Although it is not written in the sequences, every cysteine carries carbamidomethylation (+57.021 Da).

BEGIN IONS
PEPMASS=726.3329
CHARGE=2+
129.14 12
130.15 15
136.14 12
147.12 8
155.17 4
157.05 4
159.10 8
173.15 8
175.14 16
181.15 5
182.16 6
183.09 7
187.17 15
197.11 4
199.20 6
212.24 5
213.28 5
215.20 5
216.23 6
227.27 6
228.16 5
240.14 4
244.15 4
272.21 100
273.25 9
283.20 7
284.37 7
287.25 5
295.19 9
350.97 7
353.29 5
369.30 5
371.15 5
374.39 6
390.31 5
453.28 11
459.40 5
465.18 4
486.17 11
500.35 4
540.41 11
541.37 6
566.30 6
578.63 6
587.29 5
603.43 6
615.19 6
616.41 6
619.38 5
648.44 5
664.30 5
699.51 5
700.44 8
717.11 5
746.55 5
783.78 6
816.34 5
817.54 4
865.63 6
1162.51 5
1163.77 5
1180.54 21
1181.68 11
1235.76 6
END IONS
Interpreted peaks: 175.14 is y1, 272.21 is y2, 500.35 is y4, 587.29 is y5, 187.17 is b2, 486.17 is b5, 615.19 is b6, 1180.54 is b11, 157.05 is y1-H2O, 369.30 is y3-H2O, 240.14 is b3-H2O, 371.15 is b4-H2O, 1162.51 is b11-H2O, 159.10 is a2, 1181.68 is b11 13C
Call: EGAMD(-h2o)ELHSLDPR
Conf.: very low
Close rivals: EGAMDE(-h2o)LHSLDPR (very low); E(-h2o)GAMDELHSLDPR (very low)
Positional isomers that this scan does not fully resolve.
Precursor neutral mass: 1450.651 Da

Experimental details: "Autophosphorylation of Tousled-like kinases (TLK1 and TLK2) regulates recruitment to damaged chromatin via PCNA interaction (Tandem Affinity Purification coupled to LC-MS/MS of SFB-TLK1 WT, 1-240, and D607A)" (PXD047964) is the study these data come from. Organism(s): Homo sapiens. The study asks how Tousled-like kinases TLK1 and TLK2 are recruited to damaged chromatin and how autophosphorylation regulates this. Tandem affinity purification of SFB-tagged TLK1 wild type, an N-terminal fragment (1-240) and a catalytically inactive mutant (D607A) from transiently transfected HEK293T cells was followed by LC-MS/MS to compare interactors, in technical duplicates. Experimental condition: strain: HEK293T; material: cells; treatment: tandem affinity purification with SFB-TLK1 bait; extract: streptavidin and S-protein affinity purified complexes. enzyme=trypsin. Tandem mass spectra were obtained on Orbitrap Fusion Lumos. Fragment masses are of low resolution, good to about 0.5 m/z.